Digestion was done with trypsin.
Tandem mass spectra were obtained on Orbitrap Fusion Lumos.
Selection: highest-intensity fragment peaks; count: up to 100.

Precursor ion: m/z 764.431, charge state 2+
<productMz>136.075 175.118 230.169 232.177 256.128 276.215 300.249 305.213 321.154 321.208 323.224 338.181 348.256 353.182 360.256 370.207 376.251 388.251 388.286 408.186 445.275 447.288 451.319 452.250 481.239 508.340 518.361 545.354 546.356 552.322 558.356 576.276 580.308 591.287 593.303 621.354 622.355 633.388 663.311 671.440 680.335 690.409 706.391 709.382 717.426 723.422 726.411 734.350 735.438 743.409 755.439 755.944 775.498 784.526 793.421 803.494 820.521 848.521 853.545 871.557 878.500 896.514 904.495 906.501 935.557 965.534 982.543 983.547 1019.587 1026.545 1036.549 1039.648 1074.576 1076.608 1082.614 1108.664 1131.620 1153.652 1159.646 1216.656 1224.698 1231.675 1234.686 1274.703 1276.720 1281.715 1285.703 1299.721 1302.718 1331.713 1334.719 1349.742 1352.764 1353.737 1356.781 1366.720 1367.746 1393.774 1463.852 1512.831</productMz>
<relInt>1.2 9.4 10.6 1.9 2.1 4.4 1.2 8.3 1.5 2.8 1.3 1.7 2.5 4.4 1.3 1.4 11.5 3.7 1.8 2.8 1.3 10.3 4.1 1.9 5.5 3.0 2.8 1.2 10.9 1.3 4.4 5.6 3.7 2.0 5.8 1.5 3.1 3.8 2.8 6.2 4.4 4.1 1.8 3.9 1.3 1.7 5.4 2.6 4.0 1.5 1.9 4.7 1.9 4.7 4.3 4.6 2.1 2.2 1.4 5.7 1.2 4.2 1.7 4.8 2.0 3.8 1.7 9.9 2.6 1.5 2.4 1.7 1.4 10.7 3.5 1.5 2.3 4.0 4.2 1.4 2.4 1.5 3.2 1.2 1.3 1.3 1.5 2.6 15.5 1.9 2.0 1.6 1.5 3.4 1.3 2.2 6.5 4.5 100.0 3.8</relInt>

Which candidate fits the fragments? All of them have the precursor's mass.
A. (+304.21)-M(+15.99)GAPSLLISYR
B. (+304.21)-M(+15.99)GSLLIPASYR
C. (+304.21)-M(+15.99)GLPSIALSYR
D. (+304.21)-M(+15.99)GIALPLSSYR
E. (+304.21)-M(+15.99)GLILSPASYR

Answer: E, (+304.21)-M(+15.99)GLILSPASYR. Ion matches (b and y): 7 for A, 10 for B, 8 for C, 8 for D and 14 for E.

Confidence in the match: 0.99
What each peak is:
mz,ion
1076.608,y10
175.118,y1
305.213,cleaved tag
671.440,b4-CH4SO
593.303,y5
871.557,b6-CH4SO
576.276,y5-NH3
906.501,y8
784.526,b5-CH4SO
558.356,b3-CH4SO
680.335,y6
793.421,y7
735.438,b4
1353.737,b10
622.355,b3
663.311,y6-NH3
408.186,y3-NH3
1019.587,y9
848.521,b5
935.557,b6
452.250,b1
338.181,y2
1039.648,b8-CH4SO
321.154,y2-NH3
717.426,b4-H2O
445.275,b2-CH4SO
136.075,imm Y